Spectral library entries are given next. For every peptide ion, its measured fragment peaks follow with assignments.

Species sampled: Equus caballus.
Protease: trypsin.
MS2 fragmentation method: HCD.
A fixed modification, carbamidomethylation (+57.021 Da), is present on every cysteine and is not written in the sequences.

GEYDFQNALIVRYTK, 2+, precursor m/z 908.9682
1077.641   100 [y9], 187.072   61 [b2], 1205.701   59 [y10], 892.564   59 [y7], 779.478   56 [y6]
963.600   51 [y8], 666.395   46 [y5], 279.098   42 [int YD], 159.077   39 [a2], 567.326   36 [y4]
1352.769   28 [y11], 1188.676   24 [y10-NH3], 1467.799   23 [y12], 465.161   22 [b4], 1060.613   20 [y9-NH3]
235.108   19 [int DF-CO], 276.135   19 [int FQ], 350.135   15 [b3], 949.551   14, 237.124   13 [int YT-CO]
263.103   11 [int DF], 165.102   11, 612.232   11 [b5], 411.224   11 [y3], 248.162   10 [y2]
289.118   10, 676.888   9 [y11 2+], 226.836   9, 649.368   9 [y5-NH3], 299.172   9 [int NAL]
651.384   8, 550.298   8 [y4-NH3], 567.214   8, 265.118   8 [int YT], 1450.777   8 [y12-NH3]
251.103   8 [int YD-CO], 584.235   8 [a5], 816.436   8, 764.469   8, 314.147   8 [int QNA]
Assignment confidence: secure

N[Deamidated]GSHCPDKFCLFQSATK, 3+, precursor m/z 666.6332
359.028   100, 226.851   62, 557.174   35 [b5], 681.357   33 [y6], 355.070   25
954.475   24 [y8], 794.448   20 [y7], 248.161   19 [y2], 341.018   17, 534.290   17 [y5]
285.011   16, 406.230   16 [y4], 369.152   15 [a4], 225.043   14, 397.145   13 [b4]
801.381   13 [y13 2+], 175.120   13, 769.258   13 [b7], 429.091   12, 239.095   12
298.098   11, 165.103   11, 155.094   10, 721.877   10 [y12 2+ 13C], 529.183   10 [a5]
622.284   10, 246.127   10, 221.085   10, 230.150   9 [y2-H2O], 801.867   9
276.134   9, 274.121   9, 721.372   9 [y12 2+], 421.192   9 [int FCL], 1101.539   9 [y9]
167.055   9, 226.118   9, 187.144   8, 513.711   8 [b9-H2O 2+], 308.104   8
Assignment confidence: probable